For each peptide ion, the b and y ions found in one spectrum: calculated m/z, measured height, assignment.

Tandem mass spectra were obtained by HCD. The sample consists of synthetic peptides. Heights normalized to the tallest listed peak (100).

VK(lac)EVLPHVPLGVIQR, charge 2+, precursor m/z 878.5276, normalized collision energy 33
(175.119,8) [y1]
(300.192,27) [b2]
(303.178,2) [y2]
(416.262,2) [y3]
(429.234,51) [b3]
(509.811,4) [y9(2+)]
(528.303,19) [b4]
(558.338,6) [y10(2+)]
(572.352,2) [y5]
(614.880,3) [y11(2+)]
(641.387,4) [b5]
(685.436,1) [y6]
(782.488,53) [y7]
(828.993,2) [y14(2+)]
(875.499,5) [b7]
(881.557,10) [y8]
(974.567,6) [b8]
(1018.616,9) [y9]
(1115.668,100) [y10]
(1228.752,16) [y11]
(1327.821,4) [y12]
(1456.863,9) [y13]

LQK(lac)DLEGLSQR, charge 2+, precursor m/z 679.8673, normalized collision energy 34
(175.119,13) [y1]
(242.150,24) [b2]
(303.178,4) [y2]
(390.210,18) [y3]
(442.266,12) [b3]
(485.266,1) [b8(2+)]
(503.294,5) [y4]
(557.293,4) [b4]
(559.296,3) [y9(2+)]
(560.315,47) [y5]
(623.325,2) [y10(2+)]
(670.377,1) [b5]
(689.358,34) [y6]
(799.420,1) [b6]
(802.442,42) [y7]
(856.441,1) [b7]
(917.469,66) [y8]
(1117.585,100) [y9]
(1245.643,4) [y10]

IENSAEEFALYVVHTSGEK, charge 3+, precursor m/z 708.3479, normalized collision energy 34
(147.113,35) [y1]
(243.134,78) [b2]
(333.177,5) [y3]
(357.177,28) [b3]
(379.196,8) [y7(2+)]
(420.209,17) [y4]
(444.209,6) [b4]
(521.257,35) [y5]
(658.315,71) [y6]
(740.378,8) [y13(2+)]
(757.384,64) [y7]
(804.899,9) [y14(2+)]
(856.452,51) [y8]
(1019.516,100) [y9]
(1132.600,60) [y10]
(1203.637,47) [y11]
(1350.705,36) [y12]
(1479.748,13) [y13]
(1608.790,7) [y14]

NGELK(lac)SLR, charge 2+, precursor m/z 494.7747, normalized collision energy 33
(172.072,1) [b2]
(175.119,38) [y1]
(288.179,11) [y4(2+)]
(288.203,5) [y2]
(344.721,17) [y5(2+)]
(375.235,70) [y3]
(575.351,100) [y4]
(688.435,68) [y5]
(817.478,71) [y6]

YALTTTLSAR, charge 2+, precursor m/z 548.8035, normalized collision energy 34
(175.119,15) [y1]
(235.108,69) [b2]
(246.156,3) [y2]
(324.687,2) [y6(2+)]
(333.188,9) [y3]
(348.192,7) [b3]
(446.272,12) [y4]
(449.239,2) [b4]
(547.320,26) [y5]
(648.367,60) [y6]
(749.415,100) [y7]
(862.499,76) [y8]
(933.536,29) [y9]

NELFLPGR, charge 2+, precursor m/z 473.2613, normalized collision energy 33
(175.119,100) [y1]
(232.140,18) [y2]
(244.093,11) [b2]
(329.193,16) [y3]
(357.177,24) [b3]
(442.277,9) [y4]
(589.346,90) [y5]
(702.430,17) [y6]
(831.472,3) [y7]

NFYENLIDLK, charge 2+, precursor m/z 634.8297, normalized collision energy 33
(147.113,25) [y1]
(260.197,55) [y2]
(262.119,33) [b2]
(375.224,49) [y3]
(425.182,25) [b3]
(488.308,28) [y4]
(504.274,3) [y8(2+)]
(554.225,3) [b4]
(601.392,14) [y5]
(715.435,35) [y6]
(781.352,4) [b6]
(844.477,55) [y7]
(1007.541,100) [y8]
(1154.609,4) [y9]

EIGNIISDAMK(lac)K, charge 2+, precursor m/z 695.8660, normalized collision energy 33
(147.113,15) [y1]
(243.134,18) [b2]
(300.155,3) [b3]
(347.229,49) [y2]
(414.198,15) [b4]
(478.269,20) [y3]
(527.282,9) [b5]
(546.292,1) [y9(2+)]
(549.307,27) [y4]
(664.333,16) [y5]
(751.365,93) [y6]
(864.450,100) [y7]
(977.534,25) [y8]
(1091.577,26) [y9]
(1148.598,44) [y10]

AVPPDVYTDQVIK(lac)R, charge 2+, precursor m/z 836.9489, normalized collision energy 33
(171.113,9) [b2]
(175.119,33) [y1]
(375.235,12) [y2]
(488.319,3) [y3]
(703.370,8) [y11(2+)]
(715.446,8) [y5]
(751.896,100) [y12(2+)]
(830.473,4) [y6]
(931.521,10) [y7]
(1094.584,17) [y8]
(1193.652,6) [y9]
(1308.679,7) [y10]
(1405.732,15) [y11]
(1502.785,3) [y12]

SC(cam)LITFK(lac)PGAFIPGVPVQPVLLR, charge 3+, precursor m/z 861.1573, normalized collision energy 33
(175.119,30) [y1]
(299.208,7) [y5(2+)]
(461.298,10) [y8(2+)]
(587.869,8) [y11(2+)]
(597.408,23) [y5]
(725.467,13) [y6]
(921.588,79) [y8]
(1077.678,11) [y10]
(1174.731,100) [y11]

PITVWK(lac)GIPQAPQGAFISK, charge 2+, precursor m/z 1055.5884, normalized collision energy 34
(147.113,78) [y1]
(211.144,63) [b2]
(234.145,100) [y2]
(347.229,81) [y3]
(411.260,25) [b4]
(494.297,29) [y4]
(565.334,25) [y5]
(847.467,25) [y8]

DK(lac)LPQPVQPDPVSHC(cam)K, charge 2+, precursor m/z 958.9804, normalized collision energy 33
(147.113,8) [y1]
(316.150,100) [b2]
(429.234,47) [b3]

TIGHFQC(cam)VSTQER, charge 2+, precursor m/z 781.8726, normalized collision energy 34
(175.119,17) [y1]
(215.139,6) [b2]
(304.162,2) [y2]
(422.692,2) [b7(2+)]
(472.226,3) [b8(2+)]
(556.288,2) [b5]
(577.767,2) [y9(2+)]
(719.368,1) [y6]
(844.377,100) [b7]
(943.445,14) [b8]
(1030.477,60) [b9]